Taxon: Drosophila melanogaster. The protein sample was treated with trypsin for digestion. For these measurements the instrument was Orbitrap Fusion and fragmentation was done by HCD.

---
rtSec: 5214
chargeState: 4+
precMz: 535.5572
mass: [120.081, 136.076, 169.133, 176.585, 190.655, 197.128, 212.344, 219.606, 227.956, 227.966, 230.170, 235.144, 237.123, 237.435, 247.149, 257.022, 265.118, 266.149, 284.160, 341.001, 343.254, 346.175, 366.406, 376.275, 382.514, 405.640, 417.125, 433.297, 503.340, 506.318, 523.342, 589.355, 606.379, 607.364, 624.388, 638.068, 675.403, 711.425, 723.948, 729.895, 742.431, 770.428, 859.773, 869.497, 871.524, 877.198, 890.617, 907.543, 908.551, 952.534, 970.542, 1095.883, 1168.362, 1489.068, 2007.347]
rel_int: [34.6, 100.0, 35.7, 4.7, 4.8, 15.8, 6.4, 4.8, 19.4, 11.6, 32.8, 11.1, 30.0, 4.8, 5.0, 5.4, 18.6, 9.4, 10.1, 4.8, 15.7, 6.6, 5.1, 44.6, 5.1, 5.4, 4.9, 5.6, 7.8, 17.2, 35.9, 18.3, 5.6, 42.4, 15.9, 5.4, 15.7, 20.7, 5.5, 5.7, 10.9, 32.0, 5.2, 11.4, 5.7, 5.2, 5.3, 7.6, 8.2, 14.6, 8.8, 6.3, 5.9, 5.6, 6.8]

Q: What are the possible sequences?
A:
#1 [TMT6plex]-LYTYVTYVPVSTFK[TMT6plex], high

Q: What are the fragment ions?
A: imm. Y at 136.076, y1 at 376.275, b3 at 607.364, y2 at 523.342, int(VP-CO) at 169.133, imm. F at 120.081, intact tag at 230.170, b4 at 770.428, int(YT-CO) at 237.123, y4 at 711.425, int(YT) at 265.118, b3-H2O at 589.355, b2 at 506.318, y3 at 624.388, int(VP) at 197.128, b1 at 343.254, b6-H2O at 952.534, b5 at 869.497, a4 at 742.431, int(PVS) at 284.160, int(PVS-H2O) at 266.149, b6 at 970.542, y6 13C at 908.551, y6 at 907.543, y3-H2O at 606.379

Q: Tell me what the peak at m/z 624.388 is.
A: The signal at m/z 624.388 is annotated y3: the last 3 residues (TFK), charge 1+.

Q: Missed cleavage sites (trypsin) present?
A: Zero.

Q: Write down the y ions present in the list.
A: y1, y2, y3, y4 and y6.

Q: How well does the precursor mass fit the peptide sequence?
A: Against the calculated m/z of 535.5590, the error is -3.4 ppm.